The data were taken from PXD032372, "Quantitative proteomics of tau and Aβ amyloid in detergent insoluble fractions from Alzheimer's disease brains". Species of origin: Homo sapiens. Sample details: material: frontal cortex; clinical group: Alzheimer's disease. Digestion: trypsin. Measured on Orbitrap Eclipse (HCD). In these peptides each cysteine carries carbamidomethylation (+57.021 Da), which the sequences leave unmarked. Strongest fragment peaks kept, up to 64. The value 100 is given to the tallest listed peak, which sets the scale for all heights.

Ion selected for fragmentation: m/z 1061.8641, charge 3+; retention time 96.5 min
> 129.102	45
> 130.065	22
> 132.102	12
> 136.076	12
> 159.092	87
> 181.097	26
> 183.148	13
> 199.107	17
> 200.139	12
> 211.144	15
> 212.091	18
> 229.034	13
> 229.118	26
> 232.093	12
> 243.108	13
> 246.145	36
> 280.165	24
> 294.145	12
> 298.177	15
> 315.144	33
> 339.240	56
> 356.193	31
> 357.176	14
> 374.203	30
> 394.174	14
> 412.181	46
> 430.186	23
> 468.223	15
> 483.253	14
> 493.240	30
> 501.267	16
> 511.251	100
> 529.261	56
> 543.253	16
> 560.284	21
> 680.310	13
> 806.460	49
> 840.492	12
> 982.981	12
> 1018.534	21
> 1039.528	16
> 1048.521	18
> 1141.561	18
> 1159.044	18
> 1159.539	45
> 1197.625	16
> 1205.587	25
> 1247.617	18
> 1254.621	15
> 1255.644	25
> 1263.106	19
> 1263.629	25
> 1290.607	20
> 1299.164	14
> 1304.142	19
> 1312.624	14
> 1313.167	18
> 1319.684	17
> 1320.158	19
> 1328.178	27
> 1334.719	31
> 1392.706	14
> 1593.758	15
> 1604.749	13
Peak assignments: 132.102 y1 +I | 246.145 y2 +N | 374.203 y3 +Q | 560.284 y4 +W | 1159.044 y21++ | 1328.178 y24++ +PIK | 232.093 b3 +SGS | 529.261 b6 +PTV | 1334.719 b13 | 229.118 y2-NH3 | 356.193 y3-H2O | 357.176 y3-NH3 | 543.253 y4-NH3 | 412.181 b5-H2O | 511.251 b6-H2O | 1304.142 b26-NH3++ | 501.267 a6 | 280.165 internal PTV-H2O | 298.177 internal PTV | 339.240 internal PIK | 680.310 internal PPCIPN[+0.9840] | 159.092 imm. W | 1159.539 y21++ M+1
Call: SGSPTVPIKPPCIPN[+0.9840]GKENFSGGTSLWQNI
How sure: 60%
Not ruled out: SGSPTVPIKPPCIPNGKEN[+0.9840]FSGGTSLWQNI - 15%
The doubt is over which residue is modified.
Observed mass: 3182.570 Da